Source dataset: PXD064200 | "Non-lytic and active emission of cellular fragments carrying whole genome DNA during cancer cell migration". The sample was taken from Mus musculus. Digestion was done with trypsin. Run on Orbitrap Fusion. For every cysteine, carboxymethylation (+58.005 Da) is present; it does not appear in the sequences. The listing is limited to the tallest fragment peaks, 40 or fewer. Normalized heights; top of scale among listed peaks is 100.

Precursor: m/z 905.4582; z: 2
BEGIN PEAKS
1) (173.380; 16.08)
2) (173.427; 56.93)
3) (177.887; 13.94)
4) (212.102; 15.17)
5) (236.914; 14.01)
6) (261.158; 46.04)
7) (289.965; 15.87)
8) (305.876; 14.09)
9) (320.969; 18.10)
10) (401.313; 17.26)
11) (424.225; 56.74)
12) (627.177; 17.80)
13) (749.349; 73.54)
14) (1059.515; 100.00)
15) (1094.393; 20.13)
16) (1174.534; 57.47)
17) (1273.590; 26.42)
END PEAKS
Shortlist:
* LFYLVDPNVPVGSCTK (good)
Modified residues: only the fixed ones
Molecular formula: C83H128N18O25S
Calculated mass: 1808.9019 Da
Matched intensity: 65%
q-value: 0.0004
Protein: Suppressor of tumorigenicity 14 protein homolog (St14, P56677)
Position in protein: 384-399
Taxon: Mus musculus
Neutral mass: 1808.902 Da
Residues whose order the peaks leave open: L1-F2, P7-V9, P10-K16
Ions assigned: 212.102 = int. PN | 261.158 = b2 | 424.225 = b3 | 749.349 = y7 | 1059.515 = y10 | 1174.534 = y11 | 1273.590 = y12